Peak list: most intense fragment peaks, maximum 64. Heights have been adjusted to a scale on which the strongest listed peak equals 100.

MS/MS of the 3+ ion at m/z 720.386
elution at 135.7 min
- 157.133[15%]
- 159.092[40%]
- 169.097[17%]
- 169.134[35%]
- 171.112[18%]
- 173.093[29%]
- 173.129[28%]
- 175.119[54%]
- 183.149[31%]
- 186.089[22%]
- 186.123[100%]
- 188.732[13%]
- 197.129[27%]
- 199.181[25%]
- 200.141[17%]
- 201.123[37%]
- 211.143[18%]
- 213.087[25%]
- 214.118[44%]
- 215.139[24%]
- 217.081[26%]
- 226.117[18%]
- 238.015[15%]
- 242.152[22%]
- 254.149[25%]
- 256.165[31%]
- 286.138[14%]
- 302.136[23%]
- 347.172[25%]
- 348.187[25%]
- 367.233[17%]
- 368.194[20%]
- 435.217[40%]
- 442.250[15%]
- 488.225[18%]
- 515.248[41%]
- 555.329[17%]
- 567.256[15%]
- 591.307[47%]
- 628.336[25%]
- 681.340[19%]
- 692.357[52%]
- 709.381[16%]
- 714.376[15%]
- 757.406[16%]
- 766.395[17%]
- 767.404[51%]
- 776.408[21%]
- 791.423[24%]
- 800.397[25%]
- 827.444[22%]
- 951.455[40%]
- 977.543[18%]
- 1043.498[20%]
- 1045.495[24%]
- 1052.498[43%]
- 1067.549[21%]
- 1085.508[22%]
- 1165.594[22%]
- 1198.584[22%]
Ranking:
#1 NVTAEIPVGLLTC[+57.0215]VTGVSGSGK	confident
Modifications: carbamidomethylation on C13 | Elemental formula: C92H159N25O32S | Calculated mass: 2158.1304 Da | Explained intensity: 41% | Bonds covered: 11 of 21 | Source protein: UvrABC system protein A (uvrA1, Q1LRM7) | Location: 637-658 | Order taken from the database: N1-V2, T3-E5, P7-L10, G16-V17, G19-K22
Identified fragments: 348.187: y4, 435.217: y5, 591.307: y7, 692.357: y8, 791.423: y9, 951.455: y10, 1052.498: y11, 1165.594: y12, 214.118: b2, 515.248: b5, 628.336: b6, 709.381: y15-NH3 2+, 757.406: y16-H2O 2+, 368.194: b4-H2O, 977.543: b10-NH3, 186.123: a2, 714.376: p-H2O 3+, 254.149: int. PVG, 302.136: int. TAE, 367.233: int. IPVG

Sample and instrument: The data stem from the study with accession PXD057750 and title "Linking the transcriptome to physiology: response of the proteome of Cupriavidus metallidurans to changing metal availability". The origin of the sample is Cupriavidus metallidurans CH34. The sample: medium: Tris-buffered mineral salt medium with sodium gluconate. Digestion was done with trypsin. Acquisition details: instrument Orbitrap Exploris 480, fragmentation HCD.